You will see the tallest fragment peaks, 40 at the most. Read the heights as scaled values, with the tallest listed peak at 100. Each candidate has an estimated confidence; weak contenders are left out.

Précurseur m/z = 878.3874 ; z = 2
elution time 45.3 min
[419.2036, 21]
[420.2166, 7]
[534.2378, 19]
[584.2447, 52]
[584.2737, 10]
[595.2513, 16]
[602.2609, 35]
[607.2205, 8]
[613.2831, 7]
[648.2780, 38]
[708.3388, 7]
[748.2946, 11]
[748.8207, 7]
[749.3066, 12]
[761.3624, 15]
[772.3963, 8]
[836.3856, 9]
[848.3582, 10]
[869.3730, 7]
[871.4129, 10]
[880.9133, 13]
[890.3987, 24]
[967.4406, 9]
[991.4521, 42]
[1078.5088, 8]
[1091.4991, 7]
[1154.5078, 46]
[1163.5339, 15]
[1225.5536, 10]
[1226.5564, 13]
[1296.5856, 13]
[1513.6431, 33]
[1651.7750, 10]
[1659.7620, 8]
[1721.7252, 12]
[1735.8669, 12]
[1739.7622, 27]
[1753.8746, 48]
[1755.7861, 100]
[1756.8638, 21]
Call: EIC[Propionamide]NAYTELNDPM[Oxidation]R
Certainty: near certain
Calculated monoisotopic mass: 1754.7604 Da
Precursor mass error: -0.1 ppm
Matched intensity: 48%
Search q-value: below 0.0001
Source protein: Lysine--tRNA ligase (KARS1, Q15046)
Neutral mass: 1754.760 Da
Interpreted peaks: 419.20 (y3), 534.24 (y4), 584.24 (b5-H2O), 602.26 (b5), 613.28 (y10(2+)), 648.28 (y5), 748.29 (b6-NH3), 761.36 (y6), 848.36 (b7-H2O), 890.40 (y7), 991.45 (y8), 1154.51 (y9), 1225.55 (y10), 1226.56 (y10 M+1), 1513.64 (y12)

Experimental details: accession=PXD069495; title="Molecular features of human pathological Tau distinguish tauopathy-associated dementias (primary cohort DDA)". The sample was sourced from Homo sapiens. Recorded for this sample: material: cerebral cortex; clinical group: chronic traumatic encephalopathy; extract: sarkosyl-insoluble fraction. Enzyme used for proteolysis: trypsin. Which instrument? timsTOF Pro.